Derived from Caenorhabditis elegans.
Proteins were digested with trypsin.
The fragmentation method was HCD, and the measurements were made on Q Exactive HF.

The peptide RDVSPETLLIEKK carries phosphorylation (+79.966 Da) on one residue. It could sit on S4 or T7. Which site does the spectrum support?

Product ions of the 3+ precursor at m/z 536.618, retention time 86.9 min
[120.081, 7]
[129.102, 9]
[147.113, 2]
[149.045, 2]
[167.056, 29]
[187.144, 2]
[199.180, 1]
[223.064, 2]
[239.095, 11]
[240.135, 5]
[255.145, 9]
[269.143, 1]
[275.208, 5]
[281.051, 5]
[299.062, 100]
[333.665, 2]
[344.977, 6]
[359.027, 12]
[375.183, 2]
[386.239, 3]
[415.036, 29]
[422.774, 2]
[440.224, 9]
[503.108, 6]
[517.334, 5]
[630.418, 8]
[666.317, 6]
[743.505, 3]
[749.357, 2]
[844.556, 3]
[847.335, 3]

Fits S4, not T7: y(7)^2 at 422.774 and y(7) at 844.556. The modification is located at S4, i.e. RDVS[Phospho]PETLLIEKK.

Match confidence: confident, 99%
Fragment annotation: 129.102 -> y(1)-H2O | 147.113 -> y(1) | 269.143 -> b(5)-H3PO4^2 | 275.208 -> y(2) | 333.665 -> b(6)-H3PO4^2 | 386.239 -> y(3)-H2O | 422.774 -> y(7)^2 | 440.224 -> b(4)-H3PO4 | 517.334 -> y(4) | 630.418 -> y(5) | 666.317 -> b(6)-H3PO4 | 743.505 -> y(6) | 844.556 -> y(7) | 847.335 -> b(7)-H2O